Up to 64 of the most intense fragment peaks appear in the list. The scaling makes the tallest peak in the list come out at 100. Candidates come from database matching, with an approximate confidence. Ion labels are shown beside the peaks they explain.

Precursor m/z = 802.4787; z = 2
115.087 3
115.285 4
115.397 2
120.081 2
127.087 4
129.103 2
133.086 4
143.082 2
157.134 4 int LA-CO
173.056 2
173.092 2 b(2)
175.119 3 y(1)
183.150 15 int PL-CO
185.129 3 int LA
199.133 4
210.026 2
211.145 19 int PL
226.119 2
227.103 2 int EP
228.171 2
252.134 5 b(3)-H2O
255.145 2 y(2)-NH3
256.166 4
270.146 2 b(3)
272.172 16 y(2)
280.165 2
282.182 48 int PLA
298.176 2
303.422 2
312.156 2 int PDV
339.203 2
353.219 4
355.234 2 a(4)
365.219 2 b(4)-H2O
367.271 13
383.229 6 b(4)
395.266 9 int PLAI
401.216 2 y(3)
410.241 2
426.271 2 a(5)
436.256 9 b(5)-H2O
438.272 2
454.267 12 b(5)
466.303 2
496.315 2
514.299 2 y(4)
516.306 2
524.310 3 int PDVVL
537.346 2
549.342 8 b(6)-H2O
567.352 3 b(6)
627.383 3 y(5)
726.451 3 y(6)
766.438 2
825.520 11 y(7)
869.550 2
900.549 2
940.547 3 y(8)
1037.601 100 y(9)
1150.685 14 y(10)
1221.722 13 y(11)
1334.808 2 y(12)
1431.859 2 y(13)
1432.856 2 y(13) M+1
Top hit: ATPLAIPDVVLLEPR
Certainty: 99%
Close rivals: none
Chemical formula: C74H126N18O21 | Mass error: +5.2 ppm | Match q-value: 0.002 | Taxon: Candidatus Nitrospira | Neutral mass: 1602.943 Da | Order not fixed by the main ion series: A1-T2

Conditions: Sampled organism(s): Candidatus Nitrospira inopinata. The digesting enzyme was trypsin. Fragmentation by HCD; spectra measured on Q Exactive HF.